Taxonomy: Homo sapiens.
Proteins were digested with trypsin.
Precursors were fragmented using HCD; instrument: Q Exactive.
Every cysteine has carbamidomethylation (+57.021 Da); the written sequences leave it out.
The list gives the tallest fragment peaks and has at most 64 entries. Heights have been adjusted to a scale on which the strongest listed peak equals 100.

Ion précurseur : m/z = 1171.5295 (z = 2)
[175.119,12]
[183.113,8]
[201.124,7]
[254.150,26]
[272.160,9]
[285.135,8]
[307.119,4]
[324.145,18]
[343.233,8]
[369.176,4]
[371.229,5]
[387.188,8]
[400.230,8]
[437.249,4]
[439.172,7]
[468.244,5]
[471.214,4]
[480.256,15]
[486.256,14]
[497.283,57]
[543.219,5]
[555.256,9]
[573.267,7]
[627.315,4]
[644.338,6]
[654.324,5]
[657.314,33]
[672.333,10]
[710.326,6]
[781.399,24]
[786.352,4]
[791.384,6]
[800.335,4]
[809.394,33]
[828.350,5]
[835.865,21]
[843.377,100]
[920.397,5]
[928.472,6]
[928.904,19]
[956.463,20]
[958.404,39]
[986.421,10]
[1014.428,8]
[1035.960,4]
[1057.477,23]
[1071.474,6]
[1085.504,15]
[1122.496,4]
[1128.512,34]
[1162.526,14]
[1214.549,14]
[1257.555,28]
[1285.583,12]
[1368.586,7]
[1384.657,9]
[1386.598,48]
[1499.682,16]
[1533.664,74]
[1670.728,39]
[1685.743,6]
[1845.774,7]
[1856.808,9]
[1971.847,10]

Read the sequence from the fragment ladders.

Precursor neutral mass is 2341.044 Da (m/z 1171.5295, charge state 2+).

y series, reading in from the C-terminus, initial value water plus a proton (19.018):
y1 175.119: +156.101 = R
y3 400.230: +225.111 = a mass that would fit P + Q
y4 497.283: +97.053 = P
y5 657.314: +160.031 = C(+57.02)
y6 786.352: +129.038 = E
y7 843.377: +57.025 = G
y8 958.404: +115.027 = D
y9 1057.477: +99.073 = V
y10 1128.512: +71.035 = A
y11 1257.555: +129.043 = E
y12 1386.598: +129.043 = E
y13 1533.664: +147.066 = F
y14 1670.728: +137.064 = H
y15 1856.808: +186.080 = W
y16 1971.847: +115.039 = D
Gap between the last y ion and the whole peptide (MH+): 370.20 = residues left unassigned

b ions, from the N-terminus, starting at a proton (1.007):
b2 201.124: +200.117 = a mass that would fit L/I + S, or T + V
b3 272.160: +71.036 = A
b4 371.229: +99.069 = V
b5 486.256: +115.027 = D
b6 672.333: +186.077 = W
b7 809.394: +137.061 = H
b8 956.463: +147.069 = F
b9 1085.504: +129.041 = E
b10 1214.549: +129.045 = E
b11 1285.583: +71.034 = A
b12 1384.657: +99.074 = V
b13 1499.682: +115.025 = D
b? 1685.743: +186.061 = a mass that would fit W, or A + D, or E + G
b? 1845.774: +160.031 = C(+57.02)

That gives [200.117]AVDWHFEEAVDGECP[225.111]R; these steps do not settle the rest.

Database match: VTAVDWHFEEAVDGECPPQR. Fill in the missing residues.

VT accounts for the 200.117 gap (calc. 200.116).
PQ accounts for the 225.111 gap (calc. 225.111).
The peptide's calculated mass is 2341.043 Da.

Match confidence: very high, 99%
Fragment assignments: 175.119 [y1]; 400.230 [y3]; 497.283 [y4]; 657.314 [y5]; 786.352 [y6]; 843.377 [y7]; 958.404 [y8]; 1057.477 [y9]; 1128.512 [y10]; 1257.555 [y11]; 1386.598 [y12]; 1533.664 [y13]; 1670.728 [y14]; 835.865 [y14++]; 1856.808 [y15]; 928.904 [y15++]; 1971.847 [y16]; 986.421 [y16++]; 1035.960 [y17++]; 1071.474 [y18++]; 201.124 [b2]; 272.160 [b3]; 371.229 [b4]; 486.256 [b5]; 672.333 [b6]; 809.394 [b7]; 956.463 [b8]; 1085.504 [b9]; 1214.549 [b10]; 1285.583 [b11]; 1384.657 [b12]; 1499.682 [b13]; 1685.743 [b15]; 1845.774 [b16]; 480.256 [y4-NH3]; 1368.586 [y12-H2O]; 920.397 [y15-NH3++]; 183.113 [b2-H2O]; 254.150 [b3-H2O]; 468.244 [b5-H2O]; 654.324 [b6-H2O]; 791.384 [b7-H2O]; 343.233 [a4]; 644.338 [a6]; 781.399 [a7]; 928.472 [a8]; 1162.526 [precursor-H2O++]; 285.135 [internal HF]; 324.145 [internal WH]; 387.188 [internal TAVD]; 439.172 [internal DWH]; 471.214 [internal WHF]; 543.219 [internal HFEE]